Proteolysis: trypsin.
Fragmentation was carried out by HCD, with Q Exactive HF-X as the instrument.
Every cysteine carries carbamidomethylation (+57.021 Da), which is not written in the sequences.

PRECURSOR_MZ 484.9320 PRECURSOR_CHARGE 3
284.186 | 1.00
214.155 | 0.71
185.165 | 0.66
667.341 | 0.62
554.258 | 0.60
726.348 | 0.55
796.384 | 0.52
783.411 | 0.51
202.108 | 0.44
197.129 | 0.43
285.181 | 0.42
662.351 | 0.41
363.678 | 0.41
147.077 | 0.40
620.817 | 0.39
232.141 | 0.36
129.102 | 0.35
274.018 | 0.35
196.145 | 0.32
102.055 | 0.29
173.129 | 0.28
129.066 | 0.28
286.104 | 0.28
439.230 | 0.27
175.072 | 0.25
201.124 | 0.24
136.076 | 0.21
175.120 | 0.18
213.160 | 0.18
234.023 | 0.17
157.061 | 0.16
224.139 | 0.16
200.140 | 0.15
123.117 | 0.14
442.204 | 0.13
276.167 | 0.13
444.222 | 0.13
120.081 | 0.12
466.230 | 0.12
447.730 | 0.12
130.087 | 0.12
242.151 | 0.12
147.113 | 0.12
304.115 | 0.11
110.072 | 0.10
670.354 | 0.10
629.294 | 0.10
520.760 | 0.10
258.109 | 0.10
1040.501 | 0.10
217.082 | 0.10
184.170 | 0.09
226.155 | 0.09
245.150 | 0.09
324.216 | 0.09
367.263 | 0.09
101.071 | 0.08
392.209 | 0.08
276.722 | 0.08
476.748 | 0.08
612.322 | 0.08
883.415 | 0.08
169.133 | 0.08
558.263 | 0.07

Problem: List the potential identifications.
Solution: IVTVEQPKNPDGR
Confidence: 0.99

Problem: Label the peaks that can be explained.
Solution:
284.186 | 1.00 [unknown]
214.155 | 0.71 [unknown]
185.165 | 0.66 [a2]
667.341 | 0.62 [unknown]
554.258 | 0.60 [unknown]
726.348 | 0.55 [unknown]
796.384 | 0.52 [unknown]
783.411 | 0.51 [y7]
202.108 | 0.44 [unknown]
197.129 | 0.43 [unknown]
285.181 | 0.42 [unknown]
662.351 | 0.41 [unknown]
363.678 | 0.41 [unknown]
147.077 | 0.40 [unknown]
620.817 | 0.39 [y11²⁺]
232.141 | 0.36 [y2]
129.102 | 0.35 [unknown]
274.018 | 0.35 [unknown]
196.145 | 0.32 [unknown]
102.055 | 0.29 [imm E]
173.129 | 0.28 [unknown]
129.066 | 0.28 [unknown]
286.104 | 0.28 [unknown]
439.230 | 0.27 [unknown]
175.072 | 0.25 [unknown]
201.124 | 0.24 [unknown]
136.076 | 0.21 [unknown]
175.120 | 0.18 [y1]
213.160 | 0.18 [b2]
234.023 | 0.17 [unknown]
157.061 | 0.16 [unknown]
224.139 | 0.16 [unknown]
200.140 | 0.15 [unknown]
123.117 | 0.14 [unknown]
442.204 | 0.13 [unknown]
276.167 | 0.13 [unknown]
444.222 | 0.13 [y4]
120.081 | 0.12 [unknown]
466.230 | 0.12 [unknown]
447.730 | 0.12 [y8-NH3²⁺]
130.087 | 0.12 [unknown]
242.151 | 0.12 [unknown]
147.113 | 0.12 [unknown]
304.115 | 0.11 [unknown]
110.072 | 0.10 [unknown]
670.354 | 0.10 [y12²⁺]
629.294 | 0.10 [unknown]
520.760 | 0.10 [y9²⁺]
258.109 | 0.10 [unknown]
1040.501 | 0.10 [y9]
217.082 | 0.10 [unknown]
184.170 | 0.09 [unknown]
226.155 | 0.09 [unknown]
245.150 | 0.09 [unknown]
324.216 | 0.09 [unknown]
367.263 | 0.09 [unknown]
101.071 | 0.08 [imm Q]
392.209 | 0.08 [y7²⁺]
276.722 | 0.08 [unknown]
476.748 | 0.08 [unknown]
612.322 | 0.08 [unknown]
883.415 | 0.08 [unknown]
169.133 | 0.08 [unknown]
558.263 | 0.07 [y5]
Looks chimeric with: SSELDYTR, charge 2, m/z 485.73; its peaks: 175.07 b2, 276.17 y2, 304.12 b3, 439.23 y3, 554.26 y4, 667.34 y5, 796.38 y6, 883.42 y7